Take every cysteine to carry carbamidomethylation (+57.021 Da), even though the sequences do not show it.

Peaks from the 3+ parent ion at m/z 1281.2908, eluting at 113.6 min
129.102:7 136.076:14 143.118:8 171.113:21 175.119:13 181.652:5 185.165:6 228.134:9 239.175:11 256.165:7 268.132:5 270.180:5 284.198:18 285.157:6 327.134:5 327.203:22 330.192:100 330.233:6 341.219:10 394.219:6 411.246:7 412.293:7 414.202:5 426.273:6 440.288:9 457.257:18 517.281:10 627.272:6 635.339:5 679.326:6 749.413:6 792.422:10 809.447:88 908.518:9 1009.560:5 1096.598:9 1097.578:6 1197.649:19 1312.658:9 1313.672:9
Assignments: y1 (175.119) | y3 (411.246) | y7 (809.447) | y8 (908.518) | y9 (1009.560) | y10 (1096.598) | y11 (1197.649) | y12 (1312.658) | b2 (171.113) | b3 (284.198) | b5 (440.288) | y3-NH3 (394.219) | y7-NH3 (792.422) | a2 (143.118) | a5 (412.293) | VQ internal (228.134) | VGV internal (256.165) | IVG internal (270.180) | VQG internal (285.157) | YY internal (327.134) | LVQ internal (341.219) | QGVE internal (414.202) | PGLMHV internal (635.339) | imm. Y (136.076) | y12 M+1 (1313.672)
Putative peptide: VAIVGVGNCASSLVQGVEYYYNADDTSTVPGLMHVR 90%
Calculated monoisotopic mass: 3840.8451 Da
Matched intensity: 58%
Bond coverage: 11 of 35
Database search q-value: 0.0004
Taxon: Mycobacterium tuberculosis
Neutral mass: 3840.851 Da
Stretches of unproven order: V1-A2, V4-G5, V6-D24, P30-M33, H34-V35

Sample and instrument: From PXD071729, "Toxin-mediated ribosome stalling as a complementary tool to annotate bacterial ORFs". The sample was prepared from Mycobacterium tuberculosis H37Rv. Digestion was done with trypsin. Tandem mass spectra were obtained on Orbitrap Eclipse.